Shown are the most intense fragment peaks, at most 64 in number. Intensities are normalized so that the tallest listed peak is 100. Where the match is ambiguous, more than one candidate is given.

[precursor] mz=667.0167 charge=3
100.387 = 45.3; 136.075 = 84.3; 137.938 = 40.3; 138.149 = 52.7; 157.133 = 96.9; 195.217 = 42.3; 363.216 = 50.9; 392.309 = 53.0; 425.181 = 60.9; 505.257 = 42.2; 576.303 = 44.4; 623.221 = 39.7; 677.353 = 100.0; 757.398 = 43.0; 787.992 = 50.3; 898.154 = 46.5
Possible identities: {"ALETAPKTFTVYTAAGETK": 0.60}
Measured neutral mass: 1998.028 Da
Fragment matches: immonium Y (136.08), a2 (157.13), y5 (505.26), y6 (576.30), y7 (677.35), y14^2 (757.40)

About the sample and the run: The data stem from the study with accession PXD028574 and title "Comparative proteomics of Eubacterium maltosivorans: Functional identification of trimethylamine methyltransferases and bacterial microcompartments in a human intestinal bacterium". Sample species: Eubacterium maltosivorans. Recorded for this sample: material: cells; medium: basal medium with 2.5 g/L peptone and 2.5 g/L yeast extract; treatment: betaine; dose: 20 mM; time: late exponential phase. Enzyme: trypsin. Instrument: Orbitrap Exploris 480; fragmentation: HCD.